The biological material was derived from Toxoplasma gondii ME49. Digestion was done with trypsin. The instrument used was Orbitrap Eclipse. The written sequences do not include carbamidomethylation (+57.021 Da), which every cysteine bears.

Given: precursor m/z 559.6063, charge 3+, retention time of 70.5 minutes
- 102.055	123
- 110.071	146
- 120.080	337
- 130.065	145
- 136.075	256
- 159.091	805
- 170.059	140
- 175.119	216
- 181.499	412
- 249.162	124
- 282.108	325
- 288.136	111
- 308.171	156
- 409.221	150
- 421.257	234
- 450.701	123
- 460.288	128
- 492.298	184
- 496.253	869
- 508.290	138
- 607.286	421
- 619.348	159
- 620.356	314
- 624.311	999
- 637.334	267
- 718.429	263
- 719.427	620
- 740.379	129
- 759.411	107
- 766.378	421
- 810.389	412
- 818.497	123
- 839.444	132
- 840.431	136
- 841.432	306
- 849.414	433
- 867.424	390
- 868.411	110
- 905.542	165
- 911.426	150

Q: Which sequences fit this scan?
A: HGLLSEETWQSFSR, 0.99

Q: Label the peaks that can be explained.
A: {"y1 +R": 175.12, "y3 +FS": 409.22, "y4 +S": 496.25, "y5 +Q": 624.31, "y6 +W": 810.39, "y7 +T": 911.43, "b3 +HGL": 308.17, "b4 +L": 421.26, "b5 +S": 508.29, "b6 +E": 637.33, "b7 +E": 766.38, "b8 +T": 867.42, "y5-NH3": 607.29, "b8-H2O": 849.41, "internal-TW": 288.14, "imm(E)": 102.06, "imm(H)": 110.07, "imm(F)": 120.08, "imm(W)": 159.09}

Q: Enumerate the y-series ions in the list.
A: y1, y3, y4, y5, y6 and y7.

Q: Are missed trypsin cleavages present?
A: None.

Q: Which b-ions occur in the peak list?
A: b3, b4, b5, b6, b7 and b8.

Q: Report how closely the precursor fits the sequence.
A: The error is +1.0 ppm, given a calculated m/z of 559.6058.